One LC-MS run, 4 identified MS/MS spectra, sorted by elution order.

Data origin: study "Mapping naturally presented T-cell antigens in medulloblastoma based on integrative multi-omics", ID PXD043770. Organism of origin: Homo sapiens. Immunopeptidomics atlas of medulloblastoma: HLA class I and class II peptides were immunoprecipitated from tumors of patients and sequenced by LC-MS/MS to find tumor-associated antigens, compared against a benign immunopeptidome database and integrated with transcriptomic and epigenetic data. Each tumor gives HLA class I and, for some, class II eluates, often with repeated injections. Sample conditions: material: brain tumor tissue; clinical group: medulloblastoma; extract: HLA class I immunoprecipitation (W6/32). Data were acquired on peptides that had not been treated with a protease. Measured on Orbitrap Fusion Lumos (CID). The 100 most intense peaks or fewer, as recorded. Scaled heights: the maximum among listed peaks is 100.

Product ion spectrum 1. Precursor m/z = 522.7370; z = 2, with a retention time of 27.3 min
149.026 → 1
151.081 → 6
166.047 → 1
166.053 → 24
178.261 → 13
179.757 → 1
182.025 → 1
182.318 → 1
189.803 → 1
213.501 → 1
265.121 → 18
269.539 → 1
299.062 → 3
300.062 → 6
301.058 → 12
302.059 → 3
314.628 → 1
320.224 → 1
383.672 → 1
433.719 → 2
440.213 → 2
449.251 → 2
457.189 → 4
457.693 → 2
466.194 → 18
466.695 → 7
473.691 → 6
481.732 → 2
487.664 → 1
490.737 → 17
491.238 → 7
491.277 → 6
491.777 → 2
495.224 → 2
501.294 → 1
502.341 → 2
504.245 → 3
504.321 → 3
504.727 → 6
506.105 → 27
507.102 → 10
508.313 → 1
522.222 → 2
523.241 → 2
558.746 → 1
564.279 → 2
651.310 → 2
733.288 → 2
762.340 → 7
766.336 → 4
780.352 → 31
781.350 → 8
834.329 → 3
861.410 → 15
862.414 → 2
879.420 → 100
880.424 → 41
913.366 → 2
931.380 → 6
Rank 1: IPTHDSEVM[Oxidation]
Est. probability: 99%
Modifications: oxidation on M9; Precursor error: +0.1 ppm; Bonds covered: 8 of 8; Order not shown by the fragments: none
Fragment ions:
  166.053 y1
  265.121 y2
  440.213 b8^2
  449.251 b4
  457.189 y8-H2O^2
  457.693 y8-H2O^2 M+1
  466.194 y8^2
  466.695 y8^2 M+1
  490.737 precursor-CH4SO^2
  491.238 precursor-CH4SO^2 M+1
  564.279 b5
  651.310 b6
  733.288 y6
  762.340 b7-H2O
  780.352 b7
  781.350 b7 M+1
  834.329 y7
  861.410 b8-H2O
  862.414 b8-H2O M+1
  879.420 b8
  880.424 b8 M+1
  913.366 y8-H2O
  931.380 y8

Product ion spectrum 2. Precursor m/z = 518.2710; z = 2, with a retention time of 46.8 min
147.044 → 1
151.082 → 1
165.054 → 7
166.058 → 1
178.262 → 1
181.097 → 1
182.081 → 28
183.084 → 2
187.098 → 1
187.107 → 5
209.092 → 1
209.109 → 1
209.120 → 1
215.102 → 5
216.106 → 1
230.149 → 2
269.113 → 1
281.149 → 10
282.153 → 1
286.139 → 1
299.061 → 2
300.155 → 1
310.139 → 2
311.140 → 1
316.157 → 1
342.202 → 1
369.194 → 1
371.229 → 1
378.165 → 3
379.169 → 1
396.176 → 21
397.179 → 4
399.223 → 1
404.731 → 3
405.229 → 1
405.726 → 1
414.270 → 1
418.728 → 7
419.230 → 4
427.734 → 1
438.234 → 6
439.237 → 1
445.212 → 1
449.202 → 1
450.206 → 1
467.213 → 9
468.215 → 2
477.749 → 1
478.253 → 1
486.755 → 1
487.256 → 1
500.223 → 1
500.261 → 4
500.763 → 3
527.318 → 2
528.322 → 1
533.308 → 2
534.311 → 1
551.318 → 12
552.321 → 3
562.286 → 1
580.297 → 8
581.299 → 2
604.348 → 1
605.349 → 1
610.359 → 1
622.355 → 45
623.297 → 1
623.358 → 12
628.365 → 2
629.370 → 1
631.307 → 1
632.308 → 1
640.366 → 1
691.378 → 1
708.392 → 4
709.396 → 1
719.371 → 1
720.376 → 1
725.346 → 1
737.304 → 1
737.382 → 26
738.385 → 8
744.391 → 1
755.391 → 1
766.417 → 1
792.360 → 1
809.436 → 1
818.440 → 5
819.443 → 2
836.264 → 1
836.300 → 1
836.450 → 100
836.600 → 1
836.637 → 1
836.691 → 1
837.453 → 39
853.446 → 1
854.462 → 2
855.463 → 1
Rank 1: EPTKLADVY
Est. probability: 99%
Modifications: none; Precursor error: -0.9 ppm; Bonds covered: 7 of 8; Order not shown by the fragments: E1-P2
Fragment ions:
  182.081 y1
  183.084 y1 M+1
  187.107 int DV-CO
  209.092 b2-H2O
  215.102 int DV
  216.106 int DV M+1
  230.149 int TK
  281.149 y2
  282.153 y2 M+1
  286.139 int ADV
  300.155 a3
  310.139 b3-H2O
  311.140 b3-H2O M+1
  369.194 b7-H2O^2
  378.165 y3-H2O
  379.169 y3-H2O M+1
  396.176 y3
  397.179 y3 M+1
  399.223 int LADV
  414.270 int TKLA
  418.728 b8-H2O^2
  419.230 b8-H2O^2 M+1
  427.734 b8^2
  438.234 b4-H2O
  439.237 b4-H2O M+1
  449.202 y4-H2O
  450.206 y4-H2O M+1
  467.213 y4
  468.215 y4 M+1
  551.318 b5-H2O
  552.321 b5-H2O M+1
  562.286 y5-H2O
  580.297 y5
  581.299 y5 M+1
  622.355 b6-H2O
  623.358 b6-H2O M+1
  640.366 b6
  708.392 y6
  709.396 y6 M+1
  737.382 b7-H2O
  738.385 b7-H2O M+1
  755.391 b7
  809.436 y7
  836.450 b8-H2O
  854.462 b8
  855.463 b8 M+1

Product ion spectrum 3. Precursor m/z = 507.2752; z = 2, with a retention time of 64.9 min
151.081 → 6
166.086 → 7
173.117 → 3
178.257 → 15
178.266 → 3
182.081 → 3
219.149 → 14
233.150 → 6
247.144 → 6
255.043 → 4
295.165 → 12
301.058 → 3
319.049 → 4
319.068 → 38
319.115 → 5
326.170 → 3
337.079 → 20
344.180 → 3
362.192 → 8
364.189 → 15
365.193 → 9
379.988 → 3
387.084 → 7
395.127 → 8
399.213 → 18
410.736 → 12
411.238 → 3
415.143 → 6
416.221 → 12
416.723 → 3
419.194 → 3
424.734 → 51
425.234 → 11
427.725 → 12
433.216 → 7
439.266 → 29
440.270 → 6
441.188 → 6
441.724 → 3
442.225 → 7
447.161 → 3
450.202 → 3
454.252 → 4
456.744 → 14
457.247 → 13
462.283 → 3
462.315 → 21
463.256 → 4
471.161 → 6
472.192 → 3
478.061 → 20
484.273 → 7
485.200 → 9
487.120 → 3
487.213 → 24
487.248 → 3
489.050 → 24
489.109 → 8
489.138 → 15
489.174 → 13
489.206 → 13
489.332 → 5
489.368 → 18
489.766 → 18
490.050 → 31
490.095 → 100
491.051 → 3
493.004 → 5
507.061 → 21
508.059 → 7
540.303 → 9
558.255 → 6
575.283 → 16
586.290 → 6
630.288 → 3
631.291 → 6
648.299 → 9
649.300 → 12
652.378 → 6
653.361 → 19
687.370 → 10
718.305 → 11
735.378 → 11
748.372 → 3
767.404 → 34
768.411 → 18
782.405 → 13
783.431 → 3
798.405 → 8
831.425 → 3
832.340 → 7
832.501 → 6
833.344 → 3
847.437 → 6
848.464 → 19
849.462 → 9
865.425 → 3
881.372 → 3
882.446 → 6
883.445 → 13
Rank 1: VFDNVGHLI
Est. probability: 90%
Modifications: none; Precursor error: +1.6 ppm; Bonds covered: 4 of 8; Order not shown by the fragments: V1-F2, N4-V5, G6-L8
Fragment ions:
  219.149 a2
  247.144 b2
  433.216 b8-NH3^2
  439.266 y4
  440.270 y4 M+1
  441.724 b8^2
  558.255 b5-NH3
  575.283 b5
  652.378 y6
  767.404 y7
  768.411 y7 M+1
  865.425 b8-NH3
  882.446 b8

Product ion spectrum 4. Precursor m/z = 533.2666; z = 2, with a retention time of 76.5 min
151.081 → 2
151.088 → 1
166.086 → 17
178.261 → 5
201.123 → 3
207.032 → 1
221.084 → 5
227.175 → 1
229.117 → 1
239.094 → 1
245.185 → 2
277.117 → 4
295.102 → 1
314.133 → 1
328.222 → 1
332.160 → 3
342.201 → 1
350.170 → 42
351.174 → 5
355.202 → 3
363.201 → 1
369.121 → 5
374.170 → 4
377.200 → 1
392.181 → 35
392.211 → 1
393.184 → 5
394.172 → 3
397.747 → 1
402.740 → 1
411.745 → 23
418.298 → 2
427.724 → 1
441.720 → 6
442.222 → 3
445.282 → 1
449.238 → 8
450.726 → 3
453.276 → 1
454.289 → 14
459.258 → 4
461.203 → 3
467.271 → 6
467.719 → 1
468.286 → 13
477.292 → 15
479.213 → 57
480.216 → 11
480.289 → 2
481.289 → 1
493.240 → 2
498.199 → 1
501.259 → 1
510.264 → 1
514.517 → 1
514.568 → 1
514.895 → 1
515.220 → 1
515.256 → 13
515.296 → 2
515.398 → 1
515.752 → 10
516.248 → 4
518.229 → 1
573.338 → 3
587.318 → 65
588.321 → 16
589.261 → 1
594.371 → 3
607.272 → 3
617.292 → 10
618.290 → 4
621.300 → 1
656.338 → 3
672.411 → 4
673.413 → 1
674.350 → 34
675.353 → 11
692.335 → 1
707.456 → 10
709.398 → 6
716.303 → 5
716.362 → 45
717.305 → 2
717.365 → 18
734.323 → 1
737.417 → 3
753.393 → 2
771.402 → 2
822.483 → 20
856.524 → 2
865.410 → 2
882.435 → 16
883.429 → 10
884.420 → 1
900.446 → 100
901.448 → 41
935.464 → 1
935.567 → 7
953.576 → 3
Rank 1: LPTFQSPEF
Est. probability: 99%
Modifications: none; Precursor error: +0.7 ppm; Bonds covered: 5 of 8; Order not shown by the fragments: L1-F4
Fragment ions:
  166.086 y1
  277.117 y2-H2O
  314.133 int SPE
  374.170 y3-H2O
  392.181 y3
  393.184 y3 M+1
  459.258 b4
  461.203 y4-H2O
  479.213 y4
  480.216 y4 M+1
  587.318 b5
  588.321 b5 M+1
  589.261 y5-H2O
  607.272 y5
  656.338 b6-H2O
  674.350 b6
  675.353 b6 M+1
  753.393 b7-H2O
  771.402 b7
  882.435 b8-H2O
  900.446 b8
  901.448 b8 M+1
Another precursor seems to contribute: IFIAQVNNF, 2+, precursor 533.29. Ions: y3 394.172, b4 445.282, y4 493.240, b5 573.338, y5 621.300, b6 672.411, y6 692.335